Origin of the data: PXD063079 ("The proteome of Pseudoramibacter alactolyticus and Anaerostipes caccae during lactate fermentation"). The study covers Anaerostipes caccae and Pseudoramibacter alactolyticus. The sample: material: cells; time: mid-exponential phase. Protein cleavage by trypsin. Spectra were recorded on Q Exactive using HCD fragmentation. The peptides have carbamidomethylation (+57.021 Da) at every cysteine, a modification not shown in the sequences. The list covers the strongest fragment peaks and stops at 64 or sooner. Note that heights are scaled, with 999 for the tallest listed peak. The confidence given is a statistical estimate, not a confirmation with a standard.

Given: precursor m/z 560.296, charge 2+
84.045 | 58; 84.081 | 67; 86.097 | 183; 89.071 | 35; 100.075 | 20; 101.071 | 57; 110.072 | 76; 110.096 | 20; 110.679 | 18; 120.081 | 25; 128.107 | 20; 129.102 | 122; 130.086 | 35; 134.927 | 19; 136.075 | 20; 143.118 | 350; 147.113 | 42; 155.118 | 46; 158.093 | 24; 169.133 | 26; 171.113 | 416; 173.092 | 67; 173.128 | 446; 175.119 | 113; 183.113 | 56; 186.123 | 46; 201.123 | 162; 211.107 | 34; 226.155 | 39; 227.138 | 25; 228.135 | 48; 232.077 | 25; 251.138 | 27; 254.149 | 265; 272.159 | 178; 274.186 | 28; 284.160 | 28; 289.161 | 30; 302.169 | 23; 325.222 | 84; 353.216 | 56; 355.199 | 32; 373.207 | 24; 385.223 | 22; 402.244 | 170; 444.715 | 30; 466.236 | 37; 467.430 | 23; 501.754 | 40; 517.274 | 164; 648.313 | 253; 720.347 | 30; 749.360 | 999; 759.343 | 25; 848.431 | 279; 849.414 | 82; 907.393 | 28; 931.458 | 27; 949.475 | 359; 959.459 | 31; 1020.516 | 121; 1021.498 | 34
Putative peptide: VATVTMDQVR (very high)
Modified residues: none; Calculated mass: 1118.5754 Da; Share of listed intensity explained: 78%; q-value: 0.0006; Protein match: Large ribosomal subunit protein uL11 (rplK, E6MHT1)
What each peak is: 749.360 (y6); 173.128 (int(TV-CO)); 171.113 (b2); 949.475 (y8); 143.118 (a2); 848.431 (y7); 254.149 (b3-H2O); 648.313 (y5); 272.159 (b3); 402.244 (y3); 517.274 (y4); 201.123 (int(TV)); 1020.516 (y9); 175.119 (y1); 173.092 (int(AT)); 84.045 (imm. Q-NH3); 101.071 (imm. Q); 353.216 (b4-H2O); 183.113 (int(TV-H2O)); 228.135 (int(QV)); 501.754 (y9-H2O^2); 466.236 (y8-H2O^2); 284.160 (int(TVT-H2O)); 274.186 (y2); 931.458 (y8-H2O); 158.093 (y1-NH3); 373.207 (int(ATVT)); 302.169 (int(TVT)); 385.223 (y3-NH3)